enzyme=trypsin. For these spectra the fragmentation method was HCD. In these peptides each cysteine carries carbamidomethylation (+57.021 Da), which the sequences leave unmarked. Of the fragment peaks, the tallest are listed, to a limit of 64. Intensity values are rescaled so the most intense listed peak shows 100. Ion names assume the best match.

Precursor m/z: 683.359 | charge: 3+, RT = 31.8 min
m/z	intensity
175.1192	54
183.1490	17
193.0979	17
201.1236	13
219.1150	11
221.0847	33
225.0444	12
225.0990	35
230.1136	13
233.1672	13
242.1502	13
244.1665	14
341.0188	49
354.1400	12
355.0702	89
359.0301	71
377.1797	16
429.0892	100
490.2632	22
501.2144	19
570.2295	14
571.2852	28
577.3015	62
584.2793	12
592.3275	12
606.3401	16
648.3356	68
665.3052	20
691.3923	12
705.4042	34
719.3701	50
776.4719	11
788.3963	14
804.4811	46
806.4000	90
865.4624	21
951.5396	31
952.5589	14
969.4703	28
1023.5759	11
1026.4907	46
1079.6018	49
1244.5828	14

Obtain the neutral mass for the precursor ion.
That works out to 2047.055 Da: (m/z − 1.00728) × 3.

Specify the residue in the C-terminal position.
Arginine, i.e. R.

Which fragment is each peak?
y1 175.1192; y3 377.1797; y4 490.2632; y5 577.3015; y6 648.3356; y7 719.3701; y8 806.4000; y9 969.4703; y10 1026.4907; y12 1244.5828; b3 242.1502; b6 606.3401; b7 705.4042; b8 804.4811; b9 951.5396; b11 1079.6018; y8-H2O 788.3963; internal SL 201.1236; internal FA 219.1150; internal SAA 230.1136

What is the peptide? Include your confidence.
1) IGAIHNVVFAGYSAASLSDR: very strong

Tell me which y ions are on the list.
y1, y3, y4, y5, y6, y7, y8, y9, y10 and y12.

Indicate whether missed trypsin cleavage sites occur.
Zero.

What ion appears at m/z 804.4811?
m/z 804.4811 = b8; the first 8 residues (IGAIHNVV), charge 1+.

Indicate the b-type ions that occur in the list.
b3, b6, b7, b8, b9 and b11.